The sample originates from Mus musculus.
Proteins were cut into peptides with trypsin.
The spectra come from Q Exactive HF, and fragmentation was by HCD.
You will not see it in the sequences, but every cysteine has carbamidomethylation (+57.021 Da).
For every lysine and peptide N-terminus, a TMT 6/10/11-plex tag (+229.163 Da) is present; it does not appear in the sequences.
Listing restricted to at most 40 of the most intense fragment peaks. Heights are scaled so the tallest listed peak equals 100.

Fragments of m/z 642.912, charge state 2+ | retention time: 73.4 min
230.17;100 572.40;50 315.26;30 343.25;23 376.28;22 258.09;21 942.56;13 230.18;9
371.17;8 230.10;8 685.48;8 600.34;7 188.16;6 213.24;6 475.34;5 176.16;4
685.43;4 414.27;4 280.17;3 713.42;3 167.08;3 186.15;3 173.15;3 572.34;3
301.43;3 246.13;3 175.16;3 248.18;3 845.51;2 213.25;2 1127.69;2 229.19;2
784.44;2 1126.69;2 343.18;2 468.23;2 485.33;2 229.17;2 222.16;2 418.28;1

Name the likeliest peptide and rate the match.
LPCLPVK
Conf.: firm
Competing matches: none in contention

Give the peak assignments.
y1+ = 376.28, y2+ = 475.34, y3+ = 572.40, y4+ = 685.48, y5+ = 845.51, y6+ = 942.56, b1+ = 343.25, b3+ = 600.34, b4+ = 713.42, a1+ = 315.26, a3+ = 572.34, a4+ = 685.43, PC-CO internal = 230.10, PC internal = 258.09, PCL internal = 371.17, PCLP internal = 468.23, intact tag = 230.17